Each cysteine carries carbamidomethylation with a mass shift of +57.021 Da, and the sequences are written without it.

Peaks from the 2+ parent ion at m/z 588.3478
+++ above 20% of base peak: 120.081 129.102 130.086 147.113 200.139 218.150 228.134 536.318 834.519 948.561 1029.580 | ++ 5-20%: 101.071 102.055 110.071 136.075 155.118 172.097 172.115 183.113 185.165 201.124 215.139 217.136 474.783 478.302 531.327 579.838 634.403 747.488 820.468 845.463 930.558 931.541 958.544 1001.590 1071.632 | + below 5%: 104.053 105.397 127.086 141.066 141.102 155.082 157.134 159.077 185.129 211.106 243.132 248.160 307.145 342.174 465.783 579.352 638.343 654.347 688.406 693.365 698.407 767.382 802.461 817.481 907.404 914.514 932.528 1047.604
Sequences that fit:
  NLNSIRFLAK	99%
Mods: none; Mass error: -1.0 ppm; Explained intensity: 71%; Bond coverage: 9 of 9; Neutral mass: 1174.681 Da; Residues the ladder does not order: none
Annotated peaks: 120.081 is F immonium, 129.102 is y1-H2O, 130.086 is y1-NH3, 147.113 is y1, 157.134 is internal LA-CO, 185.129 is internal LA, 200.139 is a2, 201.124 is y2-NH3, 211.106 is b2-NH3, 218.150 is y2, 228.134 is b2, 342.174 is b3, 465.783 is y8-H2O++, 474.783 is y8++, 478.302 is y4, 531.327 is y9++, 579.838 is precursor-NH3++, 634.403 is y5, 747.488 is y6, 834.519 is y7, 845.463 is b7, 930.558 is y8-H2O, 931.541 is y8-NH3, 948.561 is y8, 958.544 is b8, 1001.590 is a9, 1029.580 is b9

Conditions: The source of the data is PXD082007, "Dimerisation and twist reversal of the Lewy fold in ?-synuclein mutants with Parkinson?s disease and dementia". This one is from Homo sapiens. Experimental condition: material: brain; extract: sarkosyl-insoluble fraction; method: label-free LC-MS/MS, Q Exactive Plus. Digestion of the proteins employed trypsin. MS2 fragmentation method: HCD.